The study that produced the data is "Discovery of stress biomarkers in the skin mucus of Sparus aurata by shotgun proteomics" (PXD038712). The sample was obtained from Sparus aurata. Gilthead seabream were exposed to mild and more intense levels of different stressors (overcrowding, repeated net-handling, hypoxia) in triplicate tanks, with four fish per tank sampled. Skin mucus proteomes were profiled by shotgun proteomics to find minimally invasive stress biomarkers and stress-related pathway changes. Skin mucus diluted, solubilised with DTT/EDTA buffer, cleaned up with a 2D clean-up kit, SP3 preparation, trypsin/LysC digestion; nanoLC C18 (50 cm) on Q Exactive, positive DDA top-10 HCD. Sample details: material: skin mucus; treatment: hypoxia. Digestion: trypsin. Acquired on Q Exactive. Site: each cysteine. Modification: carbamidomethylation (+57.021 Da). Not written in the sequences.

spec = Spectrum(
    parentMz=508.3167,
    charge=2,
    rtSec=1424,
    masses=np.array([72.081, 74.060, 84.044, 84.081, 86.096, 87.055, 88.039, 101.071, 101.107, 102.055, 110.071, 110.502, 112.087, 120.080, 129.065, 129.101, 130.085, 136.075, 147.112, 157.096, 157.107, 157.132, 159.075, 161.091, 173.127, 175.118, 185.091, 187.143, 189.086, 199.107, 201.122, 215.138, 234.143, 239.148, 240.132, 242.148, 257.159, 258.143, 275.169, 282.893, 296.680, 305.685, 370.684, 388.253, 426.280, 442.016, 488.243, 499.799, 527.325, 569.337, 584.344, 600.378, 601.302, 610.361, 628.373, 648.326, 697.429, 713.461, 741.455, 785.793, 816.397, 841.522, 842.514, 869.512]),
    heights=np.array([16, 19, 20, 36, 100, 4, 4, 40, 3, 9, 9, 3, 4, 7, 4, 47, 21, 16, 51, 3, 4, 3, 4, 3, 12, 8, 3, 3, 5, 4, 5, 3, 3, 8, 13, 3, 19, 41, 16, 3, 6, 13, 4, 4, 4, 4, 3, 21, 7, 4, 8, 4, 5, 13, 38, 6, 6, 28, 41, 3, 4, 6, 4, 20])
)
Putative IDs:
1) RAVVTTIQK [firm]
Calculated monoisotopic mass: 1014.6186 Da
Error: +0.3 ppm
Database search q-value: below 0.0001
Source protein: Keratin 97 (LOC115578798, A0A671TRP5)
Organism: Sparus aurata
Measured neutral mass: 1014.619 Da
Marked peaks: imm L/I at 86.096; y1 at 147.112; y1-H2O at 129.101; b7 at 741.455; y2-NH3 at 258.143; imm Q at 101.071; b6 at 628.373; imm K-NH3 at 84.081; a7 at 713.461; parent-NH3^2+ at 499.799; y1-NH3 at 130.085; b8 at 869.512; imm Q-NH3 at 84.044; y2-H2O at 257.159; imm T at 74.060; y2 at 275.169; imm V at 72.081; b6-H2O at 610.361; b6-H2O^2+ at 305.685; internal VT-CO at 173.127; b5 at 527.325; a8 at 841.522; internal VT at 201.122; b4 at 426.280; y3 at 388.253; a6 at 600.378; imm R-NH3 at 112.087; internal IQ at 242.148; internal TI-CO at 187.143; imm K at 101.107; internal TI at 215.138